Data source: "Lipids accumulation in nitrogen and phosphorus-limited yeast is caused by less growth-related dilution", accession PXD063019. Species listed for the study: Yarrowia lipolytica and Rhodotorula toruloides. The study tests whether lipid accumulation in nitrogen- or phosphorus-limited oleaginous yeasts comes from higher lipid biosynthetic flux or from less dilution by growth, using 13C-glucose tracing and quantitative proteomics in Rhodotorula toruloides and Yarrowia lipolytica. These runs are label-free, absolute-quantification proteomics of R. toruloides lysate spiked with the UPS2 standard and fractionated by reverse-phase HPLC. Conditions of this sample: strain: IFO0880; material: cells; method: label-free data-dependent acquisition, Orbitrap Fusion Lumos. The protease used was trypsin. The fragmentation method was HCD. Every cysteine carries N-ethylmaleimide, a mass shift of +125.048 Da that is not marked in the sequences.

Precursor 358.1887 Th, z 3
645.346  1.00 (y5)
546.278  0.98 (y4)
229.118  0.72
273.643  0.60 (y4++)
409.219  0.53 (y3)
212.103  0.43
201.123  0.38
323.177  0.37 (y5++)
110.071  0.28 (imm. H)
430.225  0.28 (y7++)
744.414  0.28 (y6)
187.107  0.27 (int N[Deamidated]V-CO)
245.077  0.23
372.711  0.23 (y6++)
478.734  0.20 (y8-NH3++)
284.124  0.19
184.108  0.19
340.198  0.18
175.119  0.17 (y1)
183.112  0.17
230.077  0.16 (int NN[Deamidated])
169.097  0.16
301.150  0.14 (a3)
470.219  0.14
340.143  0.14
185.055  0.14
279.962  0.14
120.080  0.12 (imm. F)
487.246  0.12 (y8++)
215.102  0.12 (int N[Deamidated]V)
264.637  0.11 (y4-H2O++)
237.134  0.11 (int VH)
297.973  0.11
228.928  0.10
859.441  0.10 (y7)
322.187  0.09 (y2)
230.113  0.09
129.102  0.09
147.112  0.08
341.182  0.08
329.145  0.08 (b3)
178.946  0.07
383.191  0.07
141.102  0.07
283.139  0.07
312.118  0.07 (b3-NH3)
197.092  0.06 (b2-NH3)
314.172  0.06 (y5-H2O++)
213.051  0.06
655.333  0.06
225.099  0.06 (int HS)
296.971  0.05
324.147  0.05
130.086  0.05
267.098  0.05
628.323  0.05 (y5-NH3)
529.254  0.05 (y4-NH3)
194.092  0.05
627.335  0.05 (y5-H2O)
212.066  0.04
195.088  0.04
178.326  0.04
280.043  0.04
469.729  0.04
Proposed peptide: VNN[Deamidated]VVHSFR
Reliability: 95%
Runners-up: -
PTMs: deamidation on N3 | Monoisotopic mass: 1071.5461 Da | Precursor error: -1.7 ppm | Neutral mass: 1071.544 Da | Stretches of unproven order: none